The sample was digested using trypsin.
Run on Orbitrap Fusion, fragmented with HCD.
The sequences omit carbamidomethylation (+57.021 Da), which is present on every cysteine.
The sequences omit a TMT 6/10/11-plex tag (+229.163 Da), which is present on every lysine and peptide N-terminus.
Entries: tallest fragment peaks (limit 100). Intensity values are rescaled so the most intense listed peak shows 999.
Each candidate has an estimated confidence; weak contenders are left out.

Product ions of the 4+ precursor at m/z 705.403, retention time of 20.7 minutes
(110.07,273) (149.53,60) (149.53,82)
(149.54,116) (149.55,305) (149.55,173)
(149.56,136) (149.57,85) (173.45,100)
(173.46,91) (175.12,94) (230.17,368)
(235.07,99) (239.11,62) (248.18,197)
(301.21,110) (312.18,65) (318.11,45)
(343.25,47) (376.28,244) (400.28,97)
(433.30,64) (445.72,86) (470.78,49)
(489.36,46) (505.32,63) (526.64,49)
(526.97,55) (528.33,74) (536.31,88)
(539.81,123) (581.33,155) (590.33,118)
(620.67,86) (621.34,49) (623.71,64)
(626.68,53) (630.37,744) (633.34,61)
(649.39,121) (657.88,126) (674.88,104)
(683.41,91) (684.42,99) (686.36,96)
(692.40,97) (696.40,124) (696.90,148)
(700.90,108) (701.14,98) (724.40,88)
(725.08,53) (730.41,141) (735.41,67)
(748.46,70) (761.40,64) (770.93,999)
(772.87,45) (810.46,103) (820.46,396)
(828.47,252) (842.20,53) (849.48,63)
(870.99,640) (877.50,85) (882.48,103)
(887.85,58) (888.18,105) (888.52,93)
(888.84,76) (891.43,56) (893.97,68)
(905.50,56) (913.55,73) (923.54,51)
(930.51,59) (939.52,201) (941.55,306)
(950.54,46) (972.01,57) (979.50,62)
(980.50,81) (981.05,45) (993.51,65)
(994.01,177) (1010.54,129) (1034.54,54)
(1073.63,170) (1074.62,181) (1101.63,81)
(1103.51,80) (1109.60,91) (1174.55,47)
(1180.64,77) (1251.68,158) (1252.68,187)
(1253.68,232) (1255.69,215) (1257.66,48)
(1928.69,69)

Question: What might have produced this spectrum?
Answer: IATDPTIHTVPEGRPVNVCVGK (prob. 90%)

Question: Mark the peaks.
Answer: imm. H 110.07, intact tag 230.17, internal-HT 239.11, b1 343.25, y1 376.28, y2 433.30, b8^2 539.81, b9-H2O^2 581.33, b9^2 590.33, y15^3 626.68, b4 630.37, y10^2 657.88, y4 692.40, p-H2O^4 700.90, p-NH3^4 701.14, y18^3 730.41, y12^2 770.93, b6-H2O 810.46, y13^2 820.46, b6 828.47, y14^2 870.99, a7 913.55, b7-H2O 923.54, y15-H2O^2 930.51, y15^2 939.52, b7 941.55, y8 1101.63
Looks chimeric with: AVQFTEEK/2 at m/z 705.41, with b2 400.28, y2 505.32, b3 528.33, y4 735.41, y5 882.48, b6 905.50, y6 1010.54, b7 1034.54, y7 1109.60